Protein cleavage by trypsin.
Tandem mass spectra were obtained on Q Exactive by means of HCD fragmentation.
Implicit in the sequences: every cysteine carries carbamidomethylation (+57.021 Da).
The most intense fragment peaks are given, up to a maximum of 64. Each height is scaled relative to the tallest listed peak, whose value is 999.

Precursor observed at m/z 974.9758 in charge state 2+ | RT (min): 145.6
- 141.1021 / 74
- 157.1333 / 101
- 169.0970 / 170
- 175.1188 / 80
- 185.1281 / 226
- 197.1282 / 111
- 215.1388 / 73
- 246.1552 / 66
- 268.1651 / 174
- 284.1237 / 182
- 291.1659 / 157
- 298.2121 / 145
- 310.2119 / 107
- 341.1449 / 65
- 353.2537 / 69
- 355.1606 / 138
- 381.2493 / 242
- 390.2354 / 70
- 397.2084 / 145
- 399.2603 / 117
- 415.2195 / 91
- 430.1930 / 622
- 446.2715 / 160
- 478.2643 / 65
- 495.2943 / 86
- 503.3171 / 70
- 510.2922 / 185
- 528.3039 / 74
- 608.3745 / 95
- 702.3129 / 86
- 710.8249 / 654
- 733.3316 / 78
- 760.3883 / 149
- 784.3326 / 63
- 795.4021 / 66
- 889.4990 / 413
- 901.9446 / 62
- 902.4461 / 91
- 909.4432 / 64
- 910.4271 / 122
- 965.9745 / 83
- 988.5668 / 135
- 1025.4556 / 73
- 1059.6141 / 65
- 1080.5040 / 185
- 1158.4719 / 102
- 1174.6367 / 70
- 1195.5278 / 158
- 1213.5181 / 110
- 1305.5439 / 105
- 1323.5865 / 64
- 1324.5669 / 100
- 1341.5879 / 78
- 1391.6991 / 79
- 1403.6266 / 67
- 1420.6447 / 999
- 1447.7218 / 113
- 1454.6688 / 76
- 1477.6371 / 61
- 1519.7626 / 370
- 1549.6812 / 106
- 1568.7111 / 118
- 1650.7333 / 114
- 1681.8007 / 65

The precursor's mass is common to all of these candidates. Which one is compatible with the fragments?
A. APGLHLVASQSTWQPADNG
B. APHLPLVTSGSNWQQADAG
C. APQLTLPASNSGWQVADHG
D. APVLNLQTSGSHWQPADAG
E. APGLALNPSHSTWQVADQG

APVLNLQTSGSHWQPADAG, choice D. Series b and y, matched ions: 1 for A, 3 for B, 1 for C, 16 for D and 1 for E.

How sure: confident
Ions assigned:
mz,ion
430.1930,y5
1025.4556,y10
1213.5181,y12
1341.5879,y13
1454.6688,y14
1568.7111,y15
1681.8007,y16
169.0970,b2
268.1651,b3
381.2493,b4
495.2943,b5
608.3745,b6
1391.6991,b13
1519.7626,b14
760.3883,b14++
901.9446,b17++
1195.5278,y12-H2O
1323.5865,y13-H2O
1324.5669,y13-NH3
478.2643,b5-NH3
141.1021,a2
353.2537,a4
965.9745,precursor-H2O++
284.1237,int(PAD)
310.2119,int(PVL)
355.1606,int(PADA)
902.4461,b17++ M+1
Looks chimeric with: SFEQTHGENQFTAGDTDAVGTEVLVSGK/3 at m/z 975.46, with y3 291.1659, y4 390.2354, y5 503.3171, y9 889.4990, y10 988.5668, y12 1174.6367, b11 1305.5439, y15 1447.7218, b13 1477.6371